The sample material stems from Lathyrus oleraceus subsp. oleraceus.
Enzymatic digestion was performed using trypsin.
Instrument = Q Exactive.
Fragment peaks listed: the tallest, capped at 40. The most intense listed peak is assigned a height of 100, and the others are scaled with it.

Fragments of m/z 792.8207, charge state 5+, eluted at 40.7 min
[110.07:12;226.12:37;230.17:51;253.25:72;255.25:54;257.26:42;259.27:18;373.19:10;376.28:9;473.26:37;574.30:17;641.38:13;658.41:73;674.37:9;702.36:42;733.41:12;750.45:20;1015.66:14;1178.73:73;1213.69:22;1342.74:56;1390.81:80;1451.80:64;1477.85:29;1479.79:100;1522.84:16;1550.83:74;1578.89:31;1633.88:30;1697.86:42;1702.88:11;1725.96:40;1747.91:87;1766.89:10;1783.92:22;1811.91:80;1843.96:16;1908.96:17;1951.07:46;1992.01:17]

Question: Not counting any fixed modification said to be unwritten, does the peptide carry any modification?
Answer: Yes. The peptide carries the following: a TMT 6/10/11-plex tag on the N-terminus, a TMT 6/10/11-plex tag on K7, oxidation on M11, a TMT 6/10/11-plex tag on K23 and a TMT 6/10/11-plex tag on K27.

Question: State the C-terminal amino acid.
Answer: The residue is lysine (K).

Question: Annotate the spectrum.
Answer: y1 376.28; y4 658.41; y5 1015.66; y6 1178.73; y8 1390.81; y9 1477.85; y10 1578.89; y11 1725.96; y13 1951.07; b2 473.26; b3 574.30; b4 702.36; b7 1213.69; b8 1342.74; b9 1479.79; b10 1550.83; b11 1697.86; b12 1811.91; b13 1908.96; y4-NH3 641.38; b11-CH4SO 1633.88; b12-CH4SO 1747.91; b14-H2O 1992.01; b26-H2O^2 1783.92; a4 674.37; a9 1451.80; a10 1522.84; internal QP 226.12; internal PQF 373.19; internal PDYK(+229.16) 733.41; immonium H 110.07; tag ion 230.17

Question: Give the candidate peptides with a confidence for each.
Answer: (+229.16)-QDTQPGK(+229.16)EHAM(+15.99)NPTPQFTSPDYK(+229.16)PANK(+229.16) - 99%

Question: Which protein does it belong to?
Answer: NADPH-dependent aldehyde reductase 1 (KIW84_030484, A0A9D4XPH4, Pisum sativum), residues 13 to 39.

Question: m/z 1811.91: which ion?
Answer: That's b12 at m/z 1811.91, in other words the first 12 residues (QDTQPGKEHAMN), charge 1+.

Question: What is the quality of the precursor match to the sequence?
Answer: The m/z should be 792.8205 in theory, so the error is +0.3 ppm.